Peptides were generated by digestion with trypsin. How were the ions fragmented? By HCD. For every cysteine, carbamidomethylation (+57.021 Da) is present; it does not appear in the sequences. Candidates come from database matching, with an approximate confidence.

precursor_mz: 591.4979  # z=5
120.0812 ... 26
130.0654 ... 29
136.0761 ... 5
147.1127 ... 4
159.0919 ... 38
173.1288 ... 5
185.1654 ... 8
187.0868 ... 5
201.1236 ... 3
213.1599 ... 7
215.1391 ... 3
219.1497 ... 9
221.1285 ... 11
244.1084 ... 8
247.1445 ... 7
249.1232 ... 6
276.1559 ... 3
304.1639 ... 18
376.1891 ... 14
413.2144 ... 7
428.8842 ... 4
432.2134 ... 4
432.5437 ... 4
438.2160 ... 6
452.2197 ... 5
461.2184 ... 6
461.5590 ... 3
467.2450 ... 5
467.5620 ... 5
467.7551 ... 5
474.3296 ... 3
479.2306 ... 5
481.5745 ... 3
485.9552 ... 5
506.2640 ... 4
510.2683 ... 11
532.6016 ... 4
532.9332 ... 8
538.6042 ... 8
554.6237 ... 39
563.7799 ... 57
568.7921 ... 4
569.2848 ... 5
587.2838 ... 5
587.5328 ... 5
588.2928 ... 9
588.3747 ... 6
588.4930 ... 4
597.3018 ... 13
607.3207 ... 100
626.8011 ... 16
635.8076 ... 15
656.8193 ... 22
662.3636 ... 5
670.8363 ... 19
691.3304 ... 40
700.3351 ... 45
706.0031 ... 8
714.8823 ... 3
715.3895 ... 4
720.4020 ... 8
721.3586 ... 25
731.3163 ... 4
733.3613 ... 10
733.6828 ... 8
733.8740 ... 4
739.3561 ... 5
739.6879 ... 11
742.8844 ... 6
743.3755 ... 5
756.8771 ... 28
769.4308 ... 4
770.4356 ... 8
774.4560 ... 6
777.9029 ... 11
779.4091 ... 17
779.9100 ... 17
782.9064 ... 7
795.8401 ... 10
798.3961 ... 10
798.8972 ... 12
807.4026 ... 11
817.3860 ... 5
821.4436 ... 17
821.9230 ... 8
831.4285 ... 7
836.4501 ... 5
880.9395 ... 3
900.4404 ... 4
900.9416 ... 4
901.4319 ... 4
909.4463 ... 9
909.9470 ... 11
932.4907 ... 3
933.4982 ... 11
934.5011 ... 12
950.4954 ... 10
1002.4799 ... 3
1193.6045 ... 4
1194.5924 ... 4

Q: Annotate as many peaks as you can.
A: 607.3207 = y5; 563.7799 = b10 2+; 700.3351 = b12 2+; 691.3304 = b12-H2O 2+; 159.0919 = imm. W; 756.8771 = b13 2+; 120.0812 = imm. F; 721.3586 = y12 2+; 656.8193 = b11 2+; 670.8363 = y11 2+; 304.1639 = y5 2+; 376.1891 = b10 3+; 597.3018 = y10 2+; 798.8972 = b14-H2O 2+ M+1; 221.1285 = int(TF-CO); 909.9470 = b16 2+ M+1; 510.2683 = y4; 807.4026 = b14 2+; 777.9029 = y13 2+; 950.4954 = y8; 798.3961 = b14-H2O 2+; 588.2928 = y10-H2O 2+; 909.4463 = b16 2+; 720.4020 = y6; 538.6042 = b14 3+; 244.1084 = int(GW); 413.2144 = y3; 438.2160 = b11 3+; 249.1232 = int(TF); 461.2184 = int(PPHE); 173.1288 = int(SL-CO); 900.9416 = b16-NH3 2+; 1193.6045 = y10; 147.1127 = y1; 506.2640 = b9 2+; 900.4404 = b16-H2O 2+; 568.7921 = y9 2+; 201.1236 = int(SL); 880.9395 = b15 2+; 1002.4799 = b17 2+; 276.1559 = y2; 932.4907 = y8-H2O; 215.1391 = int(LT)

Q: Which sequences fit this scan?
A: GRVHSRGNFDWSLTFGWETLPPHEK, probability 99%

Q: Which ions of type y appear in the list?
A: y1, y2, y3, y4, y5, y6, y8, y9, y10, y11, y12 and y13.

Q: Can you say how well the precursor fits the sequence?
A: The calculated m/z comes out at 591.4957, for an error of +3.8 ppm.